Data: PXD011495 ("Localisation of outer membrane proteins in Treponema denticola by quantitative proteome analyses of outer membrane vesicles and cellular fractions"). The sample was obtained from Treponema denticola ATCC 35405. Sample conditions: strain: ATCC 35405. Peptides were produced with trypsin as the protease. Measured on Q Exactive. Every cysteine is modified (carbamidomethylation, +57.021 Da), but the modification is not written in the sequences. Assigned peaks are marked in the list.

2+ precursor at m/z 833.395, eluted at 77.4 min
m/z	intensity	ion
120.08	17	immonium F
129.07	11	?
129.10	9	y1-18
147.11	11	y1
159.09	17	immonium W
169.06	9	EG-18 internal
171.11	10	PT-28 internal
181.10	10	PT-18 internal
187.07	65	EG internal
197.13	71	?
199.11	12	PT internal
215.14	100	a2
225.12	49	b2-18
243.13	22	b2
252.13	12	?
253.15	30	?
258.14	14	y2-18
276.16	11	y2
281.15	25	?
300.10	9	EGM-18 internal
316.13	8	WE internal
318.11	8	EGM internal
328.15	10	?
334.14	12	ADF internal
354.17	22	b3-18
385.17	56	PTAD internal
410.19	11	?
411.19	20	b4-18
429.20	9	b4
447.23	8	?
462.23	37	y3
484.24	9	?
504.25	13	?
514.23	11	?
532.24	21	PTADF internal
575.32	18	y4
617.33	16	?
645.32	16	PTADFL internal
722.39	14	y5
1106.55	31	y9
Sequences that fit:
1. EIEGMPTADFLWEK | 0.99
PTMs: none
Elemental formula: C76H112N16O24S
Monoisotopic mass: 1664.7756 Da
Explained intensity: 74%
Bond coverage: 8 of 13
Protein: Fructose-bisphosphate aldolase class 1 (fda, Q73QV3)
Residues: 81-94
Species: Treponema denticola
Observed mass: 1664.775 Da